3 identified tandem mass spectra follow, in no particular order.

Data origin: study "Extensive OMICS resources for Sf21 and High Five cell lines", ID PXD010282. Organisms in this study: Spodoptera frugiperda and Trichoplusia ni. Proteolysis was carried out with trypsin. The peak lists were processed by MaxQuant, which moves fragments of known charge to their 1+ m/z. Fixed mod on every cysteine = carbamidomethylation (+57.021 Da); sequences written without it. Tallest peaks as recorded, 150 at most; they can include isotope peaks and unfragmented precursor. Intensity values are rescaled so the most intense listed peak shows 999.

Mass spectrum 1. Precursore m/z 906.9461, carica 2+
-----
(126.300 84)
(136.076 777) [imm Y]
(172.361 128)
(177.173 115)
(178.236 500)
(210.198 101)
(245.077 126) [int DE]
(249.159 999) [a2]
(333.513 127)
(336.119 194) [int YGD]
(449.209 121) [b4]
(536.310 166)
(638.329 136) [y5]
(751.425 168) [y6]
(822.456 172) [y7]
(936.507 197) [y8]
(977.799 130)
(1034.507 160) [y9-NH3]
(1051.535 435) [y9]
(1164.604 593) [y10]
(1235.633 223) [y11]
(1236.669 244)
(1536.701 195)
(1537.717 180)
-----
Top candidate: LYGDEALDNALNMFVK, 99%
Neutral mass: 1811.878 Da

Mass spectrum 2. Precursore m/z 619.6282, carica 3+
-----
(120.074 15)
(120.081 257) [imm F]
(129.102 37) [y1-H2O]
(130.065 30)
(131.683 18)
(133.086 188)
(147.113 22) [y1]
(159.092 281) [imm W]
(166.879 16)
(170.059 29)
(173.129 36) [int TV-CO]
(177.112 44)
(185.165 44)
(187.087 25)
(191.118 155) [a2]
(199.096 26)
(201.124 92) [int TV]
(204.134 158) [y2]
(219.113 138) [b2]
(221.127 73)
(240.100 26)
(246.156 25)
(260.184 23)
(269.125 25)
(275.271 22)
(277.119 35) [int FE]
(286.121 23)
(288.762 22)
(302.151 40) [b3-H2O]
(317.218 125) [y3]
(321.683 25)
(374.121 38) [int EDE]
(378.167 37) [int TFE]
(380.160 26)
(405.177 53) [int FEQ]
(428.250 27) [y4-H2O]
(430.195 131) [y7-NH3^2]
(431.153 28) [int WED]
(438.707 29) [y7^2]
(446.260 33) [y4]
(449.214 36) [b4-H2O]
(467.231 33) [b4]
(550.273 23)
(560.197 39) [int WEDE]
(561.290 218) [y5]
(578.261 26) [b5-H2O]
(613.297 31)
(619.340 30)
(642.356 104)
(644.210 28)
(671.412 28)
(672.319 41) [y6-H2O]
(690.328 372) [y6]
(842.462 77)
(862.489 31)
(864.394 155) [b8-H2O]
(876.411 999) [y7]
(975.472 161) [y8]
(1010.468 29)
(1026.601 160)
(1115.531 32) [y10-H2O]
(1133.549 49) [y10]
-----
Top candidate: FATFEQGTVWEDELGK, 99%
Organism: Trichoplusia ni
Neutral mass: 1855.863 Da

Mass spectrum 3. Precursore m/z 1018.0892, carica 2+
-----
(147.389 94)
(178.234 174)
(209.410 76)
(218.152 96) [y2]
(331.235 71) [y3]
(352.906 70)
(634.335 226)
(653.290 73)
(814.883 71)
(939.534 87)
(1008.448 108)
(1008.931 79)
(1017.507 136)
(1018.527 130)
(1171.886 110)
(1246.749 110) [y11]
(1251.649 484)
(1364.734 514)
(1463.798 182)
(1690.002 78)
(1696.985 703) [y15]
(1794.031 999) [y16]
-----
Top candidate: VAAPPPQQPHQVLELVIAK, 90%
Organism: Trichoplusia ni
Neutral mass: 2034.164 Da